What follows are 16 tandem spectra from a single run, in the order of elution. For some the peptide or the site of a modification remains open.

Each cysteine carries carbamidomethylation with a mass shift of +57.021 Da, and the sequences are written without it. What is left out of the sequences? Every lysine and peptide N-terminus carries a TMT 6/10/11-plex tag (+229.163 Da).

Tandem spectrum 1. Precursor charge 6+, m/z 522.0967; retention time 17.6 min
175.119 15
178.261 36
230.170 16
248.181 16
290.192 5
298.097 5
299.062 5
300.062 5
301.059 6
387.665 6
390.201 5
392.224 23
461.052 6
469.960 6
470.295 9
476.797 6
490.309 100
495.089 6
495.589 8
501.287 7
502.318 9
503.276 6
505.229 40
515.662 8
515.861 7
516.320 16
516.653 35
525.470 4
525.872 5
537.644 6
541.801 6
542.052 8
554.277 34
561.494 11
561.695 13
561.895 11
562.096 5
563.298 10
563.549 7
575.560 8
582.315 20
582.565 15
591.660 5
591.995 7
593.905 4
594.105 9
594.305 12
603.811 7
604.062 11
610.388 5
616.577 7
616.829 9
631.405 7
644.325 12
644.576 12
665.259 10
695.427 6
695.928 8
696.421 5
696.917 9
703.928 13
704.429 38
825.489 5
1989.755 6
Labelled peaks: no assignments
Proposed sequence: not identified

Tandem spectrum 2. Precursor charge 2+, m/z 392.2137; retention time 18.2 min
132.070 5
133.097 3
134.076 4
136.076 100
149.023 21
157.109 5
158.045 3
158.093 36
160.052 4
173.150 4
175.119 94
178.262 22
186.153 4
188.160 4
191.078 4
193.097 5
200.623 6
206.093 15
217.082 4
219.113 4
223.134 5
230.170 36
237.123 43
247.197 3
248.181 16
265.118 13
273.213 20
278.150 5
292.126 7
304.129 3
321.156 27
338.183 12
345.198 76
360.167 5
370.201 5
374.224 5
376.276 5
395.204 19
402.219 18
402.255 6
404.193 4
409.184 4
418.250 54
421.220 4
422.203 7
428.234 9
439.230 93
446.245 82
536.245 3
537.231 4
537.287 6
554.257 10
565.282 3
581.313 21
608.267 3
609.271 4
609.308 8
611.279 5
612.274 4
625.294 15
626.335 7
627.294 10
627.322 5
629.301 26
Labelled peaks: no assignments
Proposed sequence: unassigned

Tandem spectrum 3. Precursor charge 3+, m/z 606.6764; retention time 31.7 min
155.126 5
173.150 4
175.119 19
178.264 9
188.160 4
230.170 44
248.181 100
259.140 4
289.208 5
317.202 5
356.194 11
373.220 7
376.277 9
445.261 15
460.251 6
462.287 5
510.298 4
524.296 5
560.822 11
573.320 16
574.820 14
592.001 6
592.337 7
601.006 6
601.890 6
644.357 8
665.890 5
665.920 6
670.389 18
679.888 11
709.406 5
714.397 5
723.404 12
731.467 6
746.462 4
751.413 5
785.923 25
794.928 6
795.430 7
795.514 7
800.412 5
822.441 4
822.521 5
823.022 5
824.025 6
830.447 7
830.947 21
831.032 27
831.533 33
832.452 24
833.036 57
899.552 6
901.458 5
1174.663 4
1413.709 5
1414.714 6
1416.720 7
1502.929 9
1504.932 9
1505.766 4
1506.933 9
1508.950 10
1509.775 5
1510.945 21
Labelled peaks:
175.119	y1 +R
899.552	y7
445.261	b3 +GSA
832.452	b7
460.251	b8(2+) +S
822.441	b14(2+)
714.397	y13-NH3(2+)
670.389	b5-H2O
901.458	b8-H2O
601.006	parent-NH3(3+)
230.170	intact tag
Proposed sequence: GSASRGSSLDLVRQR, probability 30%

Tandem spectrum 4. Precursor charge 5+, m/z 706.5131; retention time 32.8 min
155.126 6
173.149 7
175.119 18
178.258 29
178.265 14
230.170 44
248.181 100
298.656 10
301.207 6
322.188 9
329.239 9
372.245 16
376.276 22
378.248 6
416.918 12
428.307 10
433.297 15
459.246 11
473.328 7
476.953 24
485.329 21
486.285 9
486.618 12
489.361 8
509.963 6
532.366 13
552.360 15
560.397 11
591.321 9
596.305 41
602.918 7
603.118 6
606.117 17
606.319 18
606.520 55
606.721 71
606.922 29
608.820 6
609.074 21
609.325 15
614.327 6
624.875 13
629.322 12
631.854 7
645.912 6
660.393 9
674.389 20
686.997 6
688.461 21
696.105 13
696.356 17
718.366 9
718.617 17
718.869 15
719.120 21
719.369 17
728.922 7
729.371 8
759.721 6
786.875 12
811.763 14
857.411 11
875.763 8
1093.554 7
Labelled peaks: no assignments
Proposed sequence: not identified

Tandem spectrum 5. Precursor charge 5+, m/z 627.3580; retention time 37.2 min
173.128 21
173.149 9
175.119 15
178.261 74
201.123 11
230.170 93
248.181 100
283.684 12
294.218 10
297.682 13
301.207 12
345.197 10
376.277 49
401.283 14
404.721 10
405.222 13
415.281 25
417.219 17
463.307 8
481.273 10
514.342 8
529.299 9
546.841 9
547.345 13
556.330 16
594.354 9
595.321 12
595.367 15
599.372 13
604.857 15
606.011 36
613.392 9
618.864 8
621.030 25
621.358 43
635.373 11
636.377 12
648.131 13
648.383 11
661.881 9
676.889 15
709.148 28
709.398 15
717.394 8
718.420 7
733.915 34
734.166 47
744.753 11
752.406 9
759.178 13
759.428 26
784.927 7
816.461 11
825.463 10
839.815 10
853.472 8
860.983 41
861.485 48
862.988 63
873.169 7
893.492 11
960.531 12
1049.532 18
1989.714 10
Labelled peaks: no assignments
Proposed sequence: not identified

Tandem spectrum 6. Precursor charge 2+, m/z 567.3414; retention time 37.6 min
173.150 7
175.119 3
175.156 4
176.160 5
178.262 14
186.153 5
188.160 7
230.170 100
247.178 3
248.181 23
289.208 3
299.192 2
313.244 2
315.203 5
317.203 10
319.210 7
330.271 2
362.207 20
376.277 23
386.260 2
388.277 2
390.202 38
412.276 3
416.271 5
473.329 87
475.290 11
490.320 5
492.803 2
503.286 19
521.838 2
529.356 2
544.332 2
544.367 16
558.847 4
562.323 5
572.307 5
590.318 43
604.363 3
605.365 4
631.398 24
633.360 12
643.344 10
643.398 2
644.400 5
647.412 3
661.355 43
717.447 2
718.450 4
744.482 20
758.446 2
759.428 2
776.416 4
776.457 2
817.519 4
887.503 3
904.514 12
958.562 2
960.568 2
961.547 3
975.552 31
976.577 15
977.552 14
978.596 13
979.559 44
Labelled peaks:
376.277	y1 +K
473.329	y2 +P
317.203	b1 +S
661.355	b5
643.344	b5-H2O
289.208	a1
633.360	a5
230.170	intact tag
Proposed sequence: SGVGMPK, probability 60%

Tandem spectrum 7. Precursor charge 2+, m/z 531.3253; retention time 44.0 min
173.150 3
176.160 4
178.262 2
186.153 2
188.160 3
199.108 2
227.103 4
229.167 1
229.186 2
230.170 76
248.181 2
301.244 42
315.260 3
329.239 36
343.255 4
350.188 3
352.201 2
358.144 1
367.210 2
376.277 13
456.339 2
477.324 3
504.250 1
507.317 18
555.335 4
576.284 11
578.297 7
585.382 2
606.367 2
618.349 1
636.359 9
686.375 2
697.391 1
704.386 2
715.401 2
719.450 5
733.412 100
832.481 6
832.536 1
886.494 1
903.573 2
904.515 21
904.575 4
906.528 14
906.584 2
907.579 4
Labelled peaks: no assignments
Proposed sequence: no peptide assigned

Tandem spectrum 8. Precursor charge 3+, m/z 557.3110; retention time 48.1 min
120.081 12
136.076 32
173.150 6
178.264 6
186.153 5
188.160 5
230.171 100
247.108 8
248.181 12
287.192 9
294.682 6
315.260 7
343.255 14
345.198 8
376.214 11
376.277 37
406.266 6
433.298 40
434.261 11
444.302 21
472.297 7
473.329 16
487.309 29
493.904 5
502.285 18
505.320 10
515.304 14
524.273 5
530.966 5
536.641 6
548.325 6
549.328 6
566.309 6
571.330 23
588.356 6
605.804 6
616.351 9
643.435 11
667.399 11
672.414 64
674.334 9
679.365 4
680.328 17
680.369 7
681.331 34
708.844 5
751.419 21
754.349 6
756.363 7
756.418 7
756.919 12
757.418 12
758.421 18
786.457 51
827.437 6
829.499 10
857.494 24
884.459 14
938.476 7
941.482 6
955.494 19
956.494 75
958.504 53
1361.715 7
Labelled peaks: no assignments
Proposed sequence: no reliable match

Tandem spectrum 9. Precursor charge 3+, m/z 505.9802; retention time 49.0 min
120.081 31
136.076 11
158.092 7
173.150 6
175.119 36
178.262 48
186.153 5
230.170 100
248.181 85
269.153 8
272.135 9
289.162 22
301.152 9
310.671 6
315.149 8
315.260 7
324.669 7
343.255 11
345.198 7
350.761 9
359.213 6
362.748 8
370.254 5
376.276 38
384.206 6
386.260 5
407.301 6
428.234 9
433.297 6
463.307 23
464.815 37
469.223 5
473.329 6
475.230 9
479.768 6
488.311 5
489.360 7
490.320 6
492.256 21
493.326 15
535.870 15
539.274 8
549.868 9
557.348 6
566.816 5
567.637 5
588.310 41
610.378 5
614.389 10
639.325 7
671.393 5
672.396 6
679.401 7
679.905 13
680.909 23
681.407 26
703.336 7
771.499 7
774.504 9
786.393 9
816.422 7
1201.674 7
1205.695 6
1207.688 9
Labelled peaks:
175.119	y1 +R
289.162	y2 +N
475.230	y4 +EG
588.310	y5 +I
816.422	y7 +DL
343.255	b1 +L
350.761	b2(2+) +K
464.815	b4(2+) +DL
614.389	b7(2+) +IEG
158.092	y1-NH3
272.135	y2-NH3
315.260	a1
230.170	intact tag
Proposed sequence: LKDLIEGNR, probability 50%; or LKLDIEGNR, probability 25%
The peaks leave doubt about the order of one residue pair.

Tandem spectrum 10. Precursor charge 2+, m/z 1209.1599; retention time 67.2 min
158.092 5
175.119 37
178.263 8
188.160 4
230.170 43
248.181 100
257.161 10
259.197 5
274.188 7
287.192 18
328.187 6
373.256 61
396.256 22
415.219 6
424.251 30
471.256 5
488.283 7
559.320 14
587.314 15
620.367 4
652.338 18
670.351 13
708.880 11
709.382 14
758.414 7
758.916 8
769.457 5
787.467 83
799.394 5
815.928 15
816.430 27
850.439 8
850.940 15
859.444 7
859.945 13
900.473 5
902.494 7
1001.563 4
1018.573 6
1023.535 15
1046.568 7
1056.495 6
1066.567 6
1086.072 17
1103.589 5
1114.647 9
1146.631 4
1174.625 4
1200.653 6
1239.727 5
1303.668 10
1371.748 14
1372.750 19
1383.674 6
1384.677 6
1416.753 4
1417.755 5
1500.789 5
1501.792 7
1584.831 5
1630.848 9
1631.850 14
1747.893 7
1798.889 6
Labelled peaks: no assignments
Proposed sequence: no peptide assigned

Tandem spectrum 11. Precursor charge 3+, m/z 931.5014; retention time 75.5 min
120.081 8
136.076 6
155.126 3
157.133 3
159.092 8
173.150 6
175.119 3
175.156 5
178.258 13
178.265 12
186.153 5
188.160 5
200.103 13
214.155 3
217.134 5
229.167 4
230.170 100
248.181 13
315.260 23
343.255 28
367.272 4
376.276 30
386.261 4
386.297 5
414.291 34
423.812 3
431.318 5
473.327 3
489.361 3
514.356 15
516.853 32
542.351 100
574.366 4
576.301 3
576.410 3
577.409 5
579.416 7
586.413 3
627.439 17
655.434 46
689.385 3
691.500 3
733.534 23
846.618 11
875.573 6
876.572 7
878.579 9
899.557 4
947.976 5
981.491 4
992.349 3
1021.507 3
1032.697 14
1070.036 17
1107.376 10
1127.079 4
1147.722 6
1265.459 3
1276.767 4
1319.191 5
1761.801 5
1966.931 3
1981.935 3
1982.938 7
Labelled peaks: no assignments
Proposed sequence: none found

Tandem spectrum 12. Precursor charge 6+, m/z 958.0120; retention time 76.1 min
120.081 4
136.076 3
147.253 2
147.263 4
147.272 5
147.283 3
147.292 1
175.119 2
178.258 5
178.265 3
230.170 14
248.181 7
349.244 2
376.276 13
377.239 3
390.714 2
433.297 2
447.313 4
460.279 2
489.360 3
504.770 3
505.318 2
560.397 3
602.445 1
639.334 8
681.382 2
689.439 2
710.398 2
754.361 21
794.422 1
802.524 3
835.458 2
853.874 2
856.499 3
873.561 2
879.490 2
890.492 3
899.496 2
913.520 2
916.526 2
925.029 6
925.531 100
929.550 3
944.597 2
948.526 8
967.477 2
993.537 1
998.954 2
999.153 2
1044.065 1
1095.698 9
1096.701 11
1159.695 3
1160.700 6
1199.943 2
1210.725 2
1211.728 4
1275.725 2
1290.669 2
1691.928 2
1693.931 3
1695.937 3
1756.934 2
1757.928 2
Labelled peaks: no assignments
Proposed sequence: no confident match

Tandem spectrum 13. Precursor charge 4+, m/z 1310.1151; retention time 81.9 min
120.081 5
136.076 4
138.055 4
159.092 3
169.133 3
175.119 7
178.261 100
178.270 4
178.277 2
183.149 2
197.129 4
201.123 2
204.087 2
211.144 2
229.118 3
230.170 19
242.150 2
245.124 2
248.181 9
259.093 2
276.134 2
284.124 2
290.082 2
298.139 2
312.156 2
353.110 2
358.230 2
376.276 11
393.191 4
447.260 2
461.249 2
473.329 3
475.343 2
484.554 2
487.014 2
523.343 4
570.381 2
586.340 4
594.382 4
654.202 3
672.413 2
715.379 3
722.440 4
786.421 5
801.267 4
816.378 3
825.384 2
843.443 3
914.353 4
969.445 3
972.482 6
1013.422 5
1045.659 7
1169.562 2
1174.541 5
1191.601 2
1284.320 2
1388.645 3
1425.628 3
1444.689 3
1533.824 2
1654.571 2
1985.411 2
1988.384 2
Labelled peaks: no assignments
Proposed sequence: not identified

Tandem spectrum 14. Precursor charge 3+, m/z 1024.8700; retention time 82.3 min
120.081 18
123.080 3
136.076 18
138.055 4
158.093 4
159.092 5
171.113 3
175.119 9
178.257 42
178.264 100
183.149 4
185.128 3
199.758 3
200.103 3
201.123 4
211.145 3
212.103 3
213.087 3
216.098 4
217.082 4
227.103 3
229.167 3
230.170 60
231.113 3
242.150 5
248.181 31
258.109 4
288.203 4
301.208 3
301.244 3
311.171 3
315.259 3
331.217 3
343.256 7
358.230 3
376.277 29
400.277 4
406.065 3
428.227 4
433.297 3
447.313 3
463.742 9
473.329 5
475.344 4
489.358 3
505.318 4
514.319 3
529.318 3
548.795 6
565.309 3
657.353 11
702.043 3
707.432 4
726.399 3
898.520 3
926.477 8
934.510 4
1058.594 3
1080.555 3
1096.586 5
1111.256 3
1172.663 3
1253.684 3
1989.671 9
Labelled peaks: no assignments
Proposed sequence: unidentified

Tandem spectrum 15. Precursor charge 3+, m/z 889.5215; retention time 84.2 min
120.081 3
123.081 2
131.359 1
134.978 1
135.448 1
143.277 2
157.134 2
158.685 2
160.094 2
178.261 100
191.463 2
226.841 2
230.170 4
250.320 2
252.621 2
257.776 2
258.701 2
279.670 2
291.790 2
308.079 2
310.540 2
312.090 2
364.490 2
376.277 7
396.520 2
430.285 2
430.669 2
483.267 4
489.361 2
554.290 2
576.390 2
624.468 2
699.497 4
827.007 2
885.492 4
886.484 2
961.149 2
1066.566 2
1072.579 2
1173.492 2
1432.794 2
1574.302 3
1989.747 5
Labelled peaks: no assignments
Proposed sequence: not identified

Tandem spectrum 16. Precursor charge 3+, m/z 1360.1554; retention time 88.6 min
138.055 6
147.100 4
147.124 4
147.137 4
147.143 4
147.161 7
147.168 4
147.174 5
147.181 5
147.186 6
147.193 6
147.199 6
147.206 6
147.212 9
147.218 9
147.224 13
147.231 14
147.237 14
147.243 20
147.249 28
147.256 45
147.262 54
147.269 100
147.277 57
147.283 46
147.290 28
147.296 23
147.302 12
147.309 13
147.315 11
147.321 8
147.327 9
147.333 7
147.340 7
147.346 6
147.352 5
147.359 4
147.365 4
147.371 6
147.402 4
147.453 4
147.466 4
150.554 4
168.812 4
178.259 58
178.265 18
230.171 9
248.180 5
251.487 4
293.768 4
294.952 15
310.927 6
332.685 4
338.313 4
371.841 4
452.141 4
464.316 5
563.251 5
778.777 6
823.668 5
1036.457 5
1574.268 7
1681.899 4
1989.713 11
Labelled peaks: no assignments
Proposed sequence: none found

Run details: The sample comes from Cricetulus griseus. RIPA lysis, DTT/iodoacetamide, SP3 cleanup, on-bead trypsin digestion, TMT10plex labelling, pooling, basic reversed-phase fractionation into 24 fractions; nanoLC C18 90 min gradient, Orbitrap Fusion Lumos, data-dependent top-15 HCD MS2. Conditions of this sample: tmt channels: CHO-K1-IgG cells, CHL-YN-IgG cells, lung tissue (triplicates); fraction: 12. Protease used: trypsin. Fragmentation by HCD; spectra measured on Orbitrap Fusion Lumos.